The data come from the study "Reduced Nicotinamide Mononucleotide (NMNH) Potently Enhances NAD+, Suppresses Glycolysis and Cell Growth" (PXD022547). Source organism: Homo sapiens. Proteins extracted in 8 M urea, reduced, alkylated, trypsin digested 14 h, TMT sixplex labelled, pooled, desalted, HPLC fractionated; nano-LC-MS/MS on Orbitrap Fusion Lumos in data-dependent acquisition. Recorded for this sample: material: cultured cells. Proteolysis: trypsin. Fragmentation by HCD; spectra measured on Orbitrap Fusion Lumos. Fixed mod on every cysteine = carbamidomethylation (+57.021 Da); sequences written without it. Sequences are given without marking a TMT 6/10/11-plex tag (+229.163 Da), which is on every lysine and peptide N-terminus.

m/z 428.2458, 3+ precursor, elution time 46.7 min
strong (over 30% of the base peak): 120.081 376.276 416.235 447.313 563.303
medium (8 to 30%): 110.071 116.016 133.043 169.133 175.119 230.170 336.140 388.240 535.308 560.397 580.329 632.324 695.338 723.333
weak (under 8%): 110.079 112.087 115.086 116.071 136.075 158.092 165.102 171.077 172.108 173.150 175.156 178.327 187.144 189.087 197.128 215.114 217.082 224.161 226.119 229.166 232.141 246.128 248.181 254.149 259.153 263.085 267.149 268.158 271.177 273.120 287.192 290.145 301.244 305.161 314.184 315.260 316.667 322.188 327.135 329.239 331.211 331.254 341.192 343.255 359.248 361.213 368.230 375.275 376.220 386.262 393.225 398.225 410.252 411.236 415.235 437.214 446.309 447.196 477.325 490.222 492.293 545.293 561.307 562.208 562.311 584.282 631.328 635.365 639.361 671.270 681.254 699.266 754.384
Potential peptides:
#1 GEFCIAK: 0.95
Theoretical neutral mass: 1281.7157 Da; Precursor mass error: -0.1 ppm; Share of listed intensity explained: 63%; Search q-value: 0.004; Protein: Staphylococcal nuclease domain-containing protein 1 (SND1, Q7KZF4); Protein positions: 733-739; Organism: Homo sapiens; Observed mass: 1281.716 Da; Order taken from the database: none
Identified fragments: 376.276 (y(1)), 447.313 (y(2)), 224.161 (y(2)^2+), 560.397 (y(3)), 287.192 (b(1)), 416.235 (b(2)), 563.303 (b(3)), 723.333 (b(4)), 359.248 (y(1)-NH3), 398.225 (b(2)-H2O), 545.293 (b(3)-H2O), 388.240 (a(2)), 535.308 (a(3)), 695.338 (a(4)), 120.081 (imm. F), 133.043 (imm. C(cam)), 230.170 (intact tag)